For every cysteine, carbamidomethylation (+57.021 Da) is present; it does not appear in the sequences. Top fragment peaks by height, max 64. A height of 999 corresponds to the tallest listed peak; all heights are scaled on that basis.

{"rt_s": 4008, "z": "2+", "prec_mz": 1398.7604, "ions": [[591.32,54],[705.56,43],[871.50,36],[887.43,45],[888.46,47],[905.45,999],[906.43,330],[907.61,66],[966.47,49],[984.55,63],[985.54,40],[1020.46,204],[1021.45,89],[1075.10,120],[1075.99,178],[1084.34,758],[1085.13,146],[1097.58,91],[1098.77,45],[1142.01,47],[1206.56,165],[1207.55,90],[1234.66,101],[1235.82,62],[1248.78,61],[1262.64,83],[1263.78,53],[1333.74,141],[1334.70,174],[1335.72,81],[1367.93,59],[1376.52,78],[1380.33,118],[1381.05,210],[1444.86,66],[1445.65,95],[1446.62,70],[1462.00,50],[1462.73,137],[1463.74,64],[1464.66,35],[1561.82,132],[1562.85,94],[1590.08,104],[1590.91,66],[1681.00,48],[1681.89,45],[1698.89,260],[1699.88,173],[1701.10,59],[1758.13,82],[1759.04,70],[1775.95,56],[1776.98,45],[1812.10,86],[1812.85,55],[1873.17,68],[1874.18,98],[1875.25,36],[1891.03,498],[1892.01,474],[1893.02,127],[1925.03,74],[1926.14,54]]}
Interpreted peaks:
591.32	y5
871.50	b9
887.43	y8-18
905.45	y8
906.43	y8 iso1
966.47	b10-18
984.55	b10
985.54	b10 iso1
1020.46	y9
1021.45	y9 iso1
1075.10	y19-18^2+
1084.34	y19^2+
1097.58	b11
1098.77	b11 iso1
1206.56	y10
1207.55	y10 iso1
1234.66	b12
1235.82	b12 iso1
1248.78	y22^2+
1333.74	b13
1334.70	y11
1335.72	y11 iso1
1444.86	b14-17
1445.65	y12-17
1446.62	y12-17 iso1
1462.00	b14
1462.73	y12
1463.74	y12 iso1
1561.82	y13
1562.85	y13 iso1
1590.08	b15
1590.91	b15 iso1
1698.89	y14
1699.88	y14 iso1
1758.13	b16-18
1775.95	b16
1776.98	b16 iso1
1812.10	y15
1873.17	b17-18
1891.03	b17
1892.01	b17 iso1
1925.03	y16
1926.14	y16 iso1
Top candidate: SLVTLDGGKLIHVQKWN[Deamidated]GQETTLTR with an M+1 precursor (prob. 90%)
Modified residues: deamidation on N17
Calculated mass: 2794.4977 Da
Bond coverage: 12 of 24
Protein: Fatty acid-binding protein, heart (Fabp3, P11404)
Position in protein: 83-107
Measured neutral mass: 2795.506 Da (M+1 peak)

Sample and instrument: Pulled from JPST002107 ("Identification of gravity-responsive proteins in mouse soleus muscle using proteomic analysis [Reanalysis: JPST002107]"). Organism of origin: Mus musculus. Protein digestion was performed with trypsin. Precursors were fragmented using CID; instrument: LTQ Orbitrap Elite. Fragment m/z values are accurate only to about 0.5.